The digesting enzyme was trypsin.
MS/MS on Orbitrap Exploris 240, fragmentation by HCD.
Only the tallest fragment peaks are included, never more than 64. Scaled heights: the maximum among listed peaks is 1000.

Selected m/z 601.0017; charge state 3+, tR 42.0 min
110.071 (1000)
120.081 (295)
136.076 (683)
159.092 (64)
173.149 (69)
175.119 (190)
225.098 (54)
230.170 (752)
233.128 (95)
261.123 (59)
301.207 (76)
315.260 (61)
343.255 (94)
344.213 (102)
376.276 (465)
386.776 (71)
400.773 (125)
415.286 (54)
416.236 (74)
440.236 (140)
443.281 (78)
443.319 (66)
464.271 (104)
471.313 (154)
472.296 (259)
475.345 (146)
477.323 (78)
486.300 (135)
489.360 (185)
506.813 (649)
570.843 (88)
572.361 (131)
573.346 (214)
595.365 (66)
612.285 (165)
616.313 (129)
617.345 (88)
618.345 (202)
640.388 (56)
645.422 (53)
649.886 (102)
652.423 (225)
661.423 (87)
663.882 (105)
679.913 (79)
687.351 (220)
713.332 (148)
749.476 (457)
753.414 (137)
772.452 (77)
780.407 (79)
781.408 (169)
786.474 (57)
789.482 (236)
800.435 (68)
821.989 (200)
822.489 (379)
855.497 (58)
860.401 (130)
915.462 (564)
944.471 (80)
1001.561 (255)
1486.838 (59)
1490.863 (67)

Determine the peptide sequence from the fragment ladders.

Precursor at m/z 601.0017 and 3+, hence neutral mass 1799.983 Da.

The y series goes from the C-terminus, and its starting value is water plus a proton (19.018):
y1 376.276: +357.258 = K(+229.16)
y2 489.360: +113.084 = L/I
y3 652.423: +163.063 = Y
y4 749.476: +97.053 = P
y6 1001.561: +252.085 = a gap, perhaps D + H
MH+ minus the last y ion: 799.43 = a gap of unknown composition

b series, read from the N-terminus, beginning at a proton (1.007):
b1 301.207: +300.200 = A with the terminal +229.16
b2 416.236: +115.029 = D
b4 616.313: +200.077 = a gap, perhaps A + E
b5 687.351: +71.038 = A
b6 800.435: +113.084 = L/I
b7 915.462: +115.027 = D

Given the precursor mass, the b ion at 915.462 and the y ion at 749.476 break bonds that are 137.06 apart: H

Putting the steps together: [TMT6plex]-AD[200.077]ALDHPYLK[TMT6plex]. This is not a full sequence. Leu and Ile weigh the same, so both are written L.

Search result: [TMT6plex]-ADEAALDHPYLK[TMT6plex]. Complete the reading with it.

200.077 Da is EA, whose residues add up to 200.080.
Total: 1799.982 Da calculated, 1799.983 Da from the precursor.

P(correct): 99%
Ion assignments:
- 110.071: imm(H)
- 136.076: imm(Y)
- 230.170: tag ion
- 301.207: b1
- 376.276: y1
- 416.236: b2
- 489.360: y2
- 616.313: b4
- 652.423: y3
- 687.351: b5
- 749.476: y4
- 800.435: b6
- 915.462: b7
- 1001.561: y6